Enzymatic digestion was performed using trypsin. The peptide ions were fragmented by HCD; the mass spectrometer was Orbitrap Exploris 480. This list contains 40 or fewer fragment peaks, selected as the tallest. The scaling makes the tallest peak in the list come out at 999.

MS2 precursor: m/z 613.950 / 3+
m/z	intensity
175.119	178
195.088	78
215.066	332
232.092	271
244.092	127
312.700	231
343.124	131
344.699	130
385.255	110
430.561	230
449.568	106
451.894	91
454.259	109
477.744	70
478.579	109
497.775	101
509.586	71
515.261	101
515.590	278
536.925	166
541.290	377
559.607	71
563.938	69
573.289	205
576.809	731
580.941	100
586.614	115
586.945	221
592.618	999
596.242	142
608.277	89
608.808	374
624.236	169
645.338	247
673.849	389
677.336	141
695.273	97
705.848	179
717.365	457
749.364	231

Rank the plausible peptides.
(+42.01)-GDQSGHASSPGEM(+15.99)RPLR 0.99

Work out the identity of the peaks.
y1 = 175.119, b2 = 215.066, y5-CH4SO 2+ = 312.700, b3 = 343.124, y5 2+ = 344.699, y3 = 385.255, y8-NH3 2+ = 477.744, y10-CH4SO 2+ = 541.290, y10 2+ = 573.289, y11-CH4SO 2+ = 576.809, y16 3+ = 580.941, prec-CH4SO 3+ = 592.618, a6 = 596.242, prec-NH3 3+ = 608.277, y11 2+ = 608.808, b6 = 624.236, y12-CH4SO 2+ = 645.338, y13-CH4SO 2+ = 673.849, y12 2+ = 677.336, b7 = 695.273, y13 2+ = 705.848, y14-CH4SO 2+ = 717.365, y14 2+ = 749.364